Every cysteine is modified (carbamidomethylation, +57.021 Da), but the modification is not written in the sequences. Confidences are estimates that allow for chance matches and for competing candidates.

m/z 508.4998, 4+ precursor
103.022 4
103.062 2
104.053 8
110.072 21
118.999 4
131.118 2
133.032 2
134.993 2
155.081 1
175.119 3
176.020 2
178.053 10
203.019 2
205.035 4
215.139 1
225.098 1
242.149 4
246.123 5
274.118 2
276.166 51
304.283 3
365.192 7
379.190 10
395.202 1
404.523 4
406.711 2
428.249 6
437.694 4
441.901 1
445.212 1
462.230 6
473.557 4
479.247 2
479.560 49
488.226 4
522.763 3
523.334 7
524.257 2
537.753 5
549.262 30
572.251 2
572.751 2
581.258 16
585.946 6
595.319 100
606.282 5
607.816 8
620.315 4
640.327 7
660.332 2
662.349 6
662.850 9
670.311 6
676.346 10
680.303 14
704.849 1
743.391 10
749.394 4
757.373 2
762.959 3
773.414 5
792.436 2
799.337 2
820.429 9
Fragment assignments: 175.119: y1 | 276.166: y2 | 462.230: y4 | 549.262: y5 | 680.303: y6 | 437.694: y8^2 | 537.753: y10^2 | 606.282: y11^2 | 404.523: y11^3 | 670.311: y13^2 | 479.560: y14^3 | 595.319: b5 | 749.394: b7 | 820.429: b8 | 479.247: b9^2 | 522.763: b10^2 | 607.816: b12^2 | 676.346: b13^2 | 585.946: b17^3 | 792.436: a8 | 155.081: internal PG | 225.098: internal HS | 395.202: internal HSLG | 104.053: Imm-M | 110.072: Imm-H
Proposed peptide: [-17.0265]-QIVRDPGAHSLGHMSADTR (almost certain)
Error: -2.5 ppm; Protein match: Transcription factor 20 (TCF20, Q9UGU0); Location: 875-893; Organism: Homo sapiens; Measured neutral mass: 2029.970 Da

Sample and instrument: The specimen is from Homo sapiens. Sample details: strain: U2OS; material: cells; extract: SUMO-modified peptides enriched; method: Q Exactive HF, unfractionated; fraction: unfractionated. Peptides were generated by digestion with trypsin. Ions fragmented via HCD.